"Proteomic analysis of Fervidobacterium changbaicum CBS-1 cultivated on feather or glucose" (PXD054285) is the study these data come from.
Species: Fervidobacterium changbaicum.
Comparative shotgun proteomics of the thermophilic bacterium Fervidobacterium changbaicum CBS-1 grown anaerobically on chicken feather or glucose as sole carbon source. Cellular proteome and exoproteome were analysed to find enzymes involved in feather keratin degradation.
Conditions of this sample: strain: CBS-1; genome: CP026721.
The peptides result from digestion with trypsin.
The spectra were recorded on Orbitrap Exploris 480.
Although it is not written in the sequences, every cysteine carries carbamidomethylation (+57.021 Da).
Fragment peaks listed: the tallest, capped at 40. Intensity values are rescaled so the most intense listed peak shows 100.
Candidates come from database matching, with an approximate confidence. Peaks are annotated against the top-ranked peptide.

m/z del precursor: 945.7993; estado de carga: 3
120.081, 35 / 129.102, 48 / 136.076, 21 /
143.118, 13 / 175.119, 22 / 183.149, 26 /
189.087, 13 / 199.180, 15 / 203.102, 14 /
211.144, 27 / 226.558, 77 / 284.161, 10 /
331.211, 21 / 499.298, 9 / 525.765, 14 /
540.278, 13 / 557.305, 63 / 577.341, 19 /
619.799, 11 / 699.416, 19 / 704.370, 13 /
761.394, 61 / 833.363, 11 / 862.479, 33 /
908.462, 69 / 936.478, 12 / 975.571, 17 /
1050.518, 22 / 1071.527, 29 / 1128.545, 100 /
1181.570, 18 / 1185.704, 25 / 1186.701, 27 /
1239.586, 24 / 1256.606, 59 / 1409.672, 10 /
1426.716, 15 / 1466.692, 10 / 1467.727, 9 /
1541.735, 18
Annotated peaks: 120.081 -> Imm-F; 136.076 -> Imm-Y; 175.119 -> y1; 189.087 -> b2; 284.161 -> b3-H2O; 331.211 -> y3; 525.765 -> b9(2+); 540.278 -> y5-NH3; 557.305 -> y5; 577.341 -> b5; 619.799 -> y11-H2O(2+); 704.370 -> y6; 761.394 -> y7; 908.462 -> y8; 936.478 -> b8; 1050.518 -> b9; 1071.527 -> y9; 1128.545 -> y10; 1181.570 -> b10; 1239.586 -> y11-NH3; 1256.606 -> y11; 1409.672 -> b12; 1426.716 -> y13; 1466.692 -> b13; 1541.735 -> y14
Top candidate: TSIKFPFDNMLDGIQGYFGFPEGVR (confident)
Modifications: none
Formula: C132H191N31O37S
Precursor error: +0.8 ppm
Share of listed intensity explained: 65%
Bond coverage: 17 of 24